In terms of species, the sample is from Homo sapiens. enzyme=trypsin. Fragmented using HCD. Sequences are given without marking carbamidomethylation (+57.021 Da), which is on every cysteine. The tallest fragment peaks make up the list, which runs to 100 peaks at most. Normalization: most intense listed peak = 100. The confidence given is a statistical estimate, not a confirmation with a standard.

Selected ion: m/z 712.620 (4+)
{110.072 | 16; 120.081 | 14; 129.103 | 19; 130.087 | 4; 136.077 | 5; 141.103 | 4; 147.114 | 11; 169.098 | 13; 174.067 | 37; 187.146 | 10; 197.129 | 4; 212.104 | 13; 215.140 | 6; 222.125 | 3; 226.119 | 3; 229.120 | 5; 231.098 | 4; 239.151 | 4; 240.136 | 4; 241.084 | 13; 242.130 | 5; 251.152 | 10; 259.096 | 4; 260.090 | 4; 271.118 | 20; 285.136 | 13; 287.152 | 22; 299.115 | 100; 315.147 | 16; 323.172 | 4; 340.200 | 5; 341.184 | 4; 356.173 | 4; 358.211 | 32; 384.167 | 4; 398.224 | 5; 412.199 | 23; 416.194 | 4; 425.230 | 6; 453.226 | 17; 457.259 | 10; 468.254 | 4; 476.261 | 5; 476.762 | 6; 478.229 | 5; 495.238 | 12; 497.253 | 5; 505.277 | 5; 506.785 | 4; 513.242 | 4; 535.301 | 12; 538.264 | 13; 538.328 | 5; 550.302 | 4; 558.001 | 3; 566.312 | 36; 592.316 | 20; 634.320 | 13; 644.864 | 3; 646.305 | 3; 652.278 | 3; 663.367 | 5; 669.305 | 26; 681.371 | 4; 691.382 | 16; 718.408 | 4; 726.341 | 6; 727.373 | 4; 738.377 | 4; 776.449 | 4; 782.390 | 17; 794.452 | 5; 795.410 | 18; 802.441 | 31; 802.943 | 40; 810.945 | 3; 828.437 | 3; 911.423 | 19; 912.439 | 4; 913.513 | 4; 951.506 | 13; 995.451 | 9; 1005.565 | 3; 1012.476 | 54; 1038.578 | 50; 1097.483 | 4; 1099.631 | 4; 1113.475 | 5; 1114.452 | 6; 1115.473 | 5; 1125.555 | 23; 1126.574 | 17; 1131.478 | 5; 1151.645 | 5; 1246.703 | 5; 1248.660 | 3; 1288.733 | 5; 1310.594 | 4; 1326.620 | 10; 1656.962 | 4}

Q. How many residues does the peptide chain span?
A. Residues: 25.

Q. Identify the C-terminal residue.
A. Lysine [K].

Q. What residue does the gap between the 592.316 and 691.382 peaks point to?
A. The separation is 99.066, consistent with valine (V) at residue mass 99.068.

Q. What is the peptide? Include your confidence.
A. QKVEEEESDGLPAFHLPLHVSFPNK
Posterior probability: 99%

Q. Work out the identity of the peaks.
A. 147.114 is y1, 358.211 is y3, 505.277 is y4, 592.316 is y5, 691.382 is y6, 828.437 is y7, 1038.578 is y9, 1151.645 is y10, 1288.733 is y11, 644.864 is y11^2+, 718.408 is y12^2+, 802.441 is y14^2+, 535.301 is y14^3+, 1131.478 is b10, 129.103 is y1-H2O, 130.087 is y1-NH3, 340.200 is y3-H2O, 341.184 is y3-NH3, 239.151 is b2-H2O, 240.136 is b2-NH3, 468.254 is b4-NH3, 726.341 is b6-NH3, 1113.475 is b10-H2O, 1114.452 is b10-NH3, 260.090 is int SDG, 356.173 is int AFH, 398.224 is int FHL, 453.226 is int PAFH, 566.312 is int PAFHL, 663.367 is int PAFHLP, 681.371 is int PLHVSF, 110.072 is immonium H, 120.081 is immonium F, 802.943 is y14^2+ M+1

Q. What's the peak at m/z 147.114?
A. The ion y1 gives the peak at m/z 147.114; it corresponds to the last residue (K), charge 1+.

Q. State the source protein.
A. Transcription factor SOX-5 (SOX5, P35711), residues 37 to 61.

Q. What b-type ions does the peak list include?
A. b10.

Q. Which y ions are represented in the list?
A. y1, y3, y4, y5, y6, y7, y9, y10, y11, y12 and y14.